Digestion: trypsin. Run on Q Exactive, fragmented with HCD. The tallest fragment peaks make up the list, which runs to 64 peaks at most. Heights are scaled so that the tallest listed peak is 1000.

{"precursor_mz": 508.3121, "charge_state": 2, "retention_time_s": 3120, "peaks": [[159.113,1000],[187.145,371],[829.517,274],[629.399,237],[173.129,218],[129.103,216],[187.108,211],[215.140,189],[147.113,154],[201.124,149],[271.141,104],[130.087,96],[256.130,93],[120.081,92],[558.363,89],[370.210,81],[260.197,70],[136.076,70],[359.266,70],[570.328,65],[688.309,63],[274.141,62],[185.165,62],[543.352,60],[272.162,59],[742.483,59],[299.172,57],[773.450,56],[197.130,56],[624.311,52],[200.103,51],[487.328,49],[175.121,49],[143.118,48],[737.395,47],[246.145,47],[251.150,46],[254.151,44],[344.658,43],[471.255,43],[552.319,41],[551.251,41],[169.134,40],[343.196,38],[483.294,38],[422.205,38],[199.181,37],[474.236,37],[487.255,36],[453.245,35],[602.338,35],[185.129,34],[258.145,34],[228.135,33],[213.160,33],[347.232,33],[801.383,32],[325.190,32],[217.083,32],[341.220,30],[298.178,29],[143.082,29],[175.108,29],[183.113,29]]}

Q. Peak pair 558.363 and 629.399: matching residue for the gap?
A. The step is 71.036; alanine (A) has residue mass 71.037 and matches it.

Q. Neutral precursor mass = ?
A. 1014.610 Da, i.e. (m/z − 1.00728) × 2.

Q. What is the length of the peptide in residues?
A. The peptide has 10 residues.

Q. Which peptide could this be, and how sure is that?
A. SVSLAAQVIK
Estimated confidence: high, 99%

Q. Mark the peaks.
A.
ion	m/z
y1-H2O	129.103
y1-NH3	130.087
internal AA	143.082
y1	147.113
a2	159.113
internal SL-CO	173.129
internal SL-H2O	183.113
internal LA	185.129
internal VI-CO	185.165
b2	187.108
internal AQ	200.103
internal SL	201.124
internal VI	213.160
internal QV	228.135
a3	246.145
internal SLA-H2O	254.151
b3-H2O	256.130
y2	260.197
internal AAQ	271.141
internal SLA	272.162
b3	274.141
internal AQV	299.172
internal QVI	341.220
internal SLAA	343.196
y3	359.266
internal AAQV	370.210
y4	487.328
y5	558.363
y6	629.399
y7	742.483
y8	829.517

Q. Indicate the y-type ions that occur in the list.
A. y1, y2, y3, y4, y5, y6, y7 and y8.

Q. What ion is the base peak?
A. The peak at m/z 159.113 belongs to a2, i.e. the first 2 residues (SV), charge 1+, minus CO.